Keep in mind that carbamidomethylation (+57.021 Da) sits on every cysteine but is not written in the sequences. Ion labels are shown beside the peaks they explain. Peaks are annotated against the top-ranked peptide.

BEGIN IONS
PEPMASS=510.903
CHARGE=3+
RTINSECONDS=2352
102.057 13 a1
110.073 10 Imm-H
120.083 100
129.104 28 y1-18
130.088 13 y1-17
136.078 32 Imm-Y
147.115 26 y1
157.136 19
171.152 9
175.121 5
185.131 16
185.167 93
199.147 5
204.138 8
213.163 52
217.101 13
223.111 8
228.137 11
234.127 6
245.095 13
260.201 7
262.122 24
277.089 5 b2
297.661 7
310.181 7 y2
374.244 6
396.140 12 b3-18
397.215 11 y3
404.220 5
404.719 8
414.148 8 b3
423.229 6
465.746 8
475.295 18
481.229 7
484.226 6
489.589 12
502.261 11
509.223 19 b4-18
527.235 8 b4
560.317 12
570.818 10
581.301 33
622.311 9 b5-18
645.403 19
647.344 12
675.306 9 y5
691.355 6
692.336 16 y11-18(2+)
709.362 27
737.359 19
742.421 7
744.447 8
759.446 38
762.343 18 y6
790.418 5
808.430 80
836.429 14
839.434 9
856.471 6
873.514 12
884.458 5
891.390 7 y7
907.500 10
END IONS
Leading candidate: EM(ox)HLLESYDSYK
Confidence in the match: 0.99
Next best: n/a
Elemental formula: C67H99N15O24S; Cleavages seen: 9 of 11; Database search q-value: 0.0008; Protein: DNA-directed RNA polymerase subunit omega (rpoZ, A0AAW9K9V3); Residues: 35-46; Precursor neutral mass: 1529.687 Da
Probably co-isolated: FNNGLTNLK (2+, m/z 510.78): y2 260.201, b2 262.122, y3 374.244, y4 475.295, y6 645.403, y7 759.446

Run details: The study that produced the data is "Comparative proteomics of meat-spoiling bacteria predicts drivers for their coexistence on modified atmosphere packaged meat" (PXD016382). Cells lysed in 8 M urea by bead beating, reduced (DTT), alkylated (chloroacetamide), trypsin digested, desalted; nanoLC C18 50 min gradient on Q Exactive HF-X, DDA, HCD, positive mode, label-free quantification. Experimental condition: material: bacterial cells; medium: meat simulation medium; time: exponential growth phase. The protease here was trypsin. Run on Q Exactive HF-X, fragmented with HCD.